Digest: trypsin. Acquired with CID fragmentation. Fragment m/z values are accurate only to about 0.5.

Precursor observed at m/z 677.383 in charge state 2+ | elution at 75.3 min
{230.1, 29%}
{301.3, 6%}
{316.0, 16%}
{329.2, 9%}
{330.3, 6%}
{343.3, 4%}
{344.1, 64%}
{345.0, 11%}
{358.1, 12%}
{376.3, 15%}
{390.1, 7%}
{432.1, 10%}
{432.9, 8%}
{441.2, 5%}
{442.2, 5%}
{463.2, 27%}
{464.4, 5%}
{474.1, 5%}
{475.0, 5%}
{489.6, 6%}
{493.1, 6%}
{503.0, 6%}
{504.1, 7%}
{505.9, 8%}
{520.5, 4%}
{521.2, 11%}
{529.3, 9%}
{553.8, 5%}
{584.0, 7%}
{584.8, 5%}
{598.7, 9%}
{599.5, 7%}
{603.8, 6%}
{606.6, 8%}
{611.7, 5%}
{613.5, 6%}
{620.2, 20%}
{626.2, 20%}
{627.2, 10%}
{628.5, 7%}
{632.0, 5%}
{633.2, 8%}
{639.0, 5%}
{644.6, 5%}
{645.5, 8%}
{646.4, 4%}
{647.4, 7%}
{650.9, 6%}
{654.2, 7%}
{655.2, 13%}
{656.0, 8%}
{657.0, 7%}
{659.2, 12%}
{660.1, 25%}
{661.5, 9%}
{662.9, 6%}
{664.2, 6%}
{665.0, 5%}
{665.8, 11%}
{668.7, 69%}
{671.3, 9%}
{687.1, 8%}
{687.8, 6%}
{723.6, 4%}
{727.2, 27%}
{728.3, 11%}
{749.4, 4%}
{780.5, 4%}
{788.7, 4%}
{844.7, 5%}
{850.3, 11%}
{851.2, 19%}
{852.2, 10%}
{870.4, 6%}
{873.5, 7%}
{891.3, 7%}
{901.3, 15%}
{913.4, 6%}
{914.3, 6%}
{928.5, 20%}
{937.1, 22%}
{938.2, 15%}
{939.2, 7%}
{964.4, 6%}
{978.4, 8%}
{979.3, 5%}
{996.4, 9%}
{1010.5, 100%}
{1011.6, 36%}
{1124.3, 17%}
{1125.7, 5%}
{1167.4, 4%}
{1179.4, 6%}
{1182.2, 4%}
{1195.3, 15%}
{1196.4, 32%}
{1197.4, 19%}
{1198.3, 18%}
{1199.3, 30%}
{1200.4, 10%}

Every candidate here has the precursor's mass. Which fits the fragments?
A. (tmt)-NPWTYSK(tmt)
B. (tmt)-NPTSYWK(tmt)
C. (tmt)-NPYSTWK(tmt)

A, sequence (tmt)-NPWTYSK(tmt).

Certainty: 0.99
Explained peaks: {"1010.5": "y6", "668.7": "prec-H2O^2+", "344.1": "b1", "1011.6": "y6 isotope", "463.2": "y2", "727.2": "y4", "626.2": "y3", "316.0": "a1", "376.3": "y1", "358.1": "y1-H2O", "627.2": "b3", "978.4": "b6", "891.3": "b5", "913.4": "y5", "979.3": "b6 isotope", "441.2": "b2", "464.4": "y2 isotope"}